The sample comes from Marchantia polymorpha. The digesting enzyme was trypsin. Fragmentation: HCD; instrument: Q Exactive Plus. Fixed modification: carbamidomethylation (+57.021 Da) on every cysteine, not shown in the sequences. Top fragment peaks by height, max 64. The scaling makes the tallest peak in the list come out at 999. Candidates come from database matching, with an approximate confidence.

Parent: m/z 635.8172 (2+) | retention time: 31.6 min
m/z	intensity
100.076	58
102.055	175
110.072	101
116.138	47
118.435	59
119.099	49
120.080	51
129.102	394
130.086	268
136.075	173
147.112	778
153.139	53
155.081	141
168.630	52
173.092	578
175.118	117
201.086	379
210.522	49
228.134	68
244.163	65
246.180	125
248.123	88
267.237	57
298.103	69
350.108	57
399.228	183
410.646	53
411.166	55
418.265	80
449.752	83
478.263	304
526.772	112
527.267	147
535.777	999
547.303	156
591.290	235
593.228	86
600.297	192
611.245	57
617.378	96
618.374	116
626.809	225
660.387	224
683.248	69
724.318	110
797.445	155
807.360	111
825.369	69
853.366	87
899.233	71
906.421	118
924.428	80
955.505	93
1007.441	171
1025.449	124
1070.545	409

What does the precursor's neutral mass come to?
Taking the proton mass 1.00728 off the m/z and then multiplying by 2 gives 1269.620 Da.

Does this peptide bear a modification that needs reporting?
Yes: deamidation on N3.

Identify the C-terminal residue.
Lysine, written K.

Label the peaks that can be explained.
102.055 E immonium, 110.072 H immonium, 129.102 y1-H2O+, 130.086 y1-NH3+, 147.112 y1+, 173.092 a2+, 201.086 b2+, 246.180 y2+, 298.103 b3-H2O+, 399.228 y7++, 418.265 y4+, 449.752 y8++, 478.263 y9++, 526.772 y10-H2O++, 527.267 y10-NH3++, 535.777 y10++, 547.303 y5+, 591.290 y11-H2O++, 593.228 b6-H2O+, 600.297 y11++, 611.245 b6+, 626.809 precursor-H2O++, 660.387 y6+, 724.318 b7+, 797.445 y7+, 825.369 a8+, 853.366 b8+, 1007.441 b10-H2O+, 1025.449 b10+, 1070.545 y10+

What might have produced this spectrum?
1. AEN[Deamidated]GTHLEATVK (0.99)